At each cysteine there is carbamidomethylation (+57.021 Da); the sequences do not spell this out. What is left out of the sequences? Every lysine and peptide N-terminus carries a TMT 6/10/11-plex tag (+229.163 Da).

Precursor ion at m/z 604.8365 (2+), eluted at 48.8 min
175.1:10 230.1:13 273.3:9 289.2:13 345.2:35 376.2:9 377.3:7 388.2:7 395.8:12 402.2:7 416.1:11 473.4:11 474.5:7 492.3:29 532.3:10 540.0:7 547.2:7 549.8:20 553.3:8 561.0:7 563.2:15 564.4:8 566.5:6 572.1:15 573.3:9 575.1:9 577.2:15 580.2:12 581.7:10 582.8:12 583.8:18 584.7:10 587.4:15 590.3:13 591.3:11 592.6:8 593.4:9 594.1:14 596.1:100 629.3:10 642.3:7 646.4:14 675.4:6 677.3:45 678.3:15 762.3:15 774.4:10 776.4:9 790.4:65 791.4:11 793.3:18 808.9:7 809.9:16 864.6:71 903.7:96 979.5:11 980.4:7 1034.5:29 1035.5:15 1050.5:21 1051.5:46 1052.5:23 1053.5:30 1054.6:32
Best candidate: DAFNLLMR (almost certain, 99%)
Modified residues: only the fixed ones
Monoisotopic mass: 1207.6586 Da
Backbone bonds with an ion: 7 of 7
Source protein: Choline transporter-like protein 5 (SLC44A5, Q8NCS7)
Location: 590-597
Precursor neutral mass: 1207.658 Da
Residues whose order the peaks leave open: none
Annotation:
175.1,y1
289.2,y2-NH3
345.2,b1
388.2,a2
402.2,y3-NH3
416.1,b2
532.3,y4
563.2,b3
596.1,precursor-H2O++
629.3,y5-NH3
646.4,y5
677.3,b4
678.3,b4 M+1
776.4,y6-NH3
790.4,b5
791.4,b5 M+1
793.3,y6
864.6,y7
903.7,b6
1034.5,b7
1035.5,b7 M+1

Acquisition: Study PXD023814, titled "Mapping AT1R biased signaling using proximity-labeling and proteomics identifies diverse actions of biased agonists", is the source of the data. Taxon: Homo sapiens. The protease used was trypsin. Dissociation method: CID. Low-resolution MS/MS; allow 0.5 m/z on fragment masses.